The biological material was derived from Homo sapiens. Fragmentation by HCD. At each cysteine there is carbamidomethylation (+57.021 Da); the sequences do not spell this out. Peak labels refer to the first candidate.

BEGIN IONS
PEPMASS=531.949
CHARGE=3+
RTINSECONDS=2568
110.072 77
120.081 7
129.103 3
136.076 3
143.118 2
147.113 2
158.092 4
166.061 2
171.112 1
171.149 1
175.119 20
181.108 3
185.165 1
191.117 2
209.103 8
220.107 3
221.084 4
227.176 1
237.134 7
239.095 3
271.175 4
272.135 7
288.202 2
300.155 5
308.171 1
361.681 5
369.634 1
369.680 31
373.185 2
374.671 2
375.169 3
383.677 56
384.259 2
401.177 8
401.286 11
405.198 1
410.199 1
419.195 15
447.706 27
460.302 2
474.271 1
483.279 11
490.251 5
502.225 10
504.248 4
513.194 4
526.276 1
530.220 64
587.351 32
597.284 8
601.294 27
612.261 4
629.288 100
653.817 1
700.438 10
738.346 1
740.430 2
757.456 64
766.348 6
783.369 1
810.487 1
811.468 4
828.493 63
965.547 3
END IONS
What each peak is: 110.072 [H immonium], 143.118 [internal GL-CO], 158.092 [y1-NH3], 171.112 [internal GL], 175.119 [y1], 181.108 [internal HA-CO], 209.103 [internal HA], 227.176 [internal LL], 237.134 [internal VH], 271.175 [y2-NH3], 272.135 [b2], 288.202 [y2], 300.155 [internal LGE], 308.171 [internal VHA], 373.185 [a3], 374.671 [b6-H2O(2+)], 383.677 [b6(2+)], 384.259 [y3-NH3], 401.177 [b3], 401.286 [y3], 419.195 [b7(2+)], 447.706 [b8(2+)], 474.271 [y9-H2O(2+)], 483.279 [y9(2+)], 502.225 [a4], 504.248 [b9(2+)], 513.194 [b4-NH3], 526.276 [p-NH3(3+)], 530.220 [b4], 587.351 [y5], 597.284 [b11(2+)], 601.294 [a5], 612.261 [b5-NH3], 629.288 [b5], 653.817 [b12(2+)], 700.438 [y6], 740.430 [y7-NH3], 757.456 [y7], 766.348 [b6], 810.487 [y8-H2O], 811.468 [y8-NH3], 828.493 [y8], 965.547 [y9]
Peptide: RDEEVHAGLGELLR
Assignment confidence: high
Molecular formula: C67H112N22O23; Calculated monoisotopic mass: 1592.8271 Da; Share of listed intensity explained: 89%; Bond coverage: 11 of 13; Precursor neutral mass: 1592.825 Da